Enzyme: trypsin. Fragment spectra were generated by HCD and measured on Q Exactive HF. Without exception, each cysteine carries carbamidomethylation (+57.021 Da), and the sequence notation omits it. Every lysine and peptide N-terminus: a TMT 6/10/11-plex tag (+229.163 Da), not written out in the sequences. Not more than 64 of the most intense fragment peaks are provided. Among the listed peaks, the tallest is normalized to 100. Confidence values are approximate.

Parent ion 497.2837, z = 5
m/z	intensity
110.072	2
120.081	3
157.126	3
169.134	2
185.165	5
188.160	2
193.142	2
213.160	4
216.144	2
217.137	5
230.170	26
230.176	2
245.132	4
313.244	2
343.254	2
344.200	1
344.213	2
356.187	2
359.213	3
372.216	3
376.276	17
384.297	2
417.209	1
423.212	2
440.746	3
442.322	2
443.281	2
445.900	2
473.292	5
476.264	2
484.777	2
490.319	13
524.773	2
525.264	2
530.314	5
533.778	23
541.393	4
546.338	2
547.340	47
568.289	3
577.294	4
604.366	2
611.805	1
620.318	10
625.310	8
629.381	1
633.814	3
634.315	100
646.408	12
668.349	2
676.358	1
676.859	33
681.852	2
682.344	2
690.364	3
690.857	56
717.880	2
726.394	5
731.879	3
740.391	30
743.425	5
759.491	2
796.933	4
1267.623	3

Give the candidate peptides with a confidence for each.
ELRDHADSNIVIMLVGNK
Assignment confidence: 0.99
Competing matches: none close

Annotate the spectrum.
imm. H (110.072), internal-IV-28 (185.165), internal-IV (213.160), internal-IM-28 (217.137), cleaved tag (230.170), internal-IM (245.132), internal-VIM (344.200), b7(3+) (356.187), b1 (359.213), b4(2+) (372.216), y1 (376.276), b9(3+) (423.212), b5(2+) (440.746), y2-17 (473.292), b6(2+) (476.264), y2 (490.319), b7-18(2+) (524.773), b7-17(2+) (525.264), y3-17 (530.314), b7(2+) (533.778), y3 (547.340), b8-18(2+) (568.289), b8(2+) (577.294), b9-18(2+) (625.310), y4-17 (629.381), b9(2+) (634.315), y4 (646.408), b10-18(2+) (681.852), b10-17(2+) (682.344), b10(2+) (690.857), b4-17 (726.394), b11-17(2+) (731.879), b11(2+) (740.391), b4 (743.425), y5 (759.491), b12(2+) (796.933), b9 (1267.623)